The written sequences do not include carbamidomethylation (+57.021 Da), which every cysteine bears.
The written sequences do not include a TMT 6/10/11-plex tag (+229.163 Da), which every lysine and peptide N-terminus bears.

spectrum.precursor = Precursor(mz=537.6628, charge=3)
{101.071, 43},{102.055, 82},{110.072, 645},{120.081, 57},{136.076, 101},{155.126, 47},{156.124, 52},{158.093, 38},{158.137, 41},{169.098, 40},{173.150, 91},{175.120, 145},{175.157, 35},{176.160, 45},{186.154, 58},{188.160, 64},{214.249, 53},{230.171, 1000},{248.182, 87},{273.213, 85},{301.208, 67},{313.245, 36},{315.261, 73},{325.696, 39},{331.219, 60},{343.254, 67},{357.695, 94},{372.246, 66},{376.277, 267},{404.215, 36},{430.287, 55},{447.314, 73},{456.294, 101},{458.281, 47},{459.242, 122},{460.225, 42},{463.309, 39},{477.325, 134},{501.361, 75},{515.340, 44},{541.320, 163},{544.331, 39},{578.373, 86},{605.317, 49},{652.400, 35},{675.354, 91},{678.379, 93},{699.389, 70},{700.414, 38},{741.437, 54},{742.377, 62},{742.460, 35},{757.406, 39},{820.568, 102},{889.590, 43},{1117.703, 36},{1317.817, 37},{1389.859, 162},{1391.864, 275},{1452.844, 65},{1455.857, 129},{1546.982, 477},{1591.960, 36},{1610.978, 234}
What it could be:
1. TVVM(+15.99)DKSK: good, 90%
Theoretical neutral mass: 1609.9682 Da
Error: -1.0 ppm
Intensity explained: 27%
Cleavages seen: 5 of 7
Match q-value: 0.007
Fragment ions:
- y1+, 376.277
- y2+, 463.309
- y3+, 820.568
- b1+, 331.219
- b2+, 430.287
- y6-CH4SO+, 1117.703
- a3+, 501.361
- prec+, 1610.978
- whole tag, 230.171

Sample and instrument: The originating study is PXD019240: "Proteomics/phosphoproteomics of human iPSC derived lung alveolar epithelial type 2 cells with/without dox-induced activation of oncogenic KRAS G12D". The origin of the sample is Homo sapiens. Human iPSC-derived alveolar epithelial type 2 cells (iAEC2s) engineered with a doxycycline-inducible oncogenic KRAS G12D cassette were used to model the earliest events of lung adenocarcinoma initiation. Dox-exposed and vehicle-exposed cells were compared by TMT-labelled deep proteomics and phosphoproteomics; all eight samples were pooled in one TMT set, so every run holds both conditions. Sample details: strain: iPSC line with NKX2-1 GFP and SFTPC tdTomato reporters; material: iPSC-derived alveolar epithelial type 2 cells; genotype: doxycycline-inducible KRAS G12D in AAVS1; extract: whole proteome; tmt mix: doxycycline vs vehicle. Digestion protease: trypsin. Acquisition instrument: Q Exactive HF-X. Peaks come from MaxQuant's processed lists, in which most multiply charged fragments are given as 1+.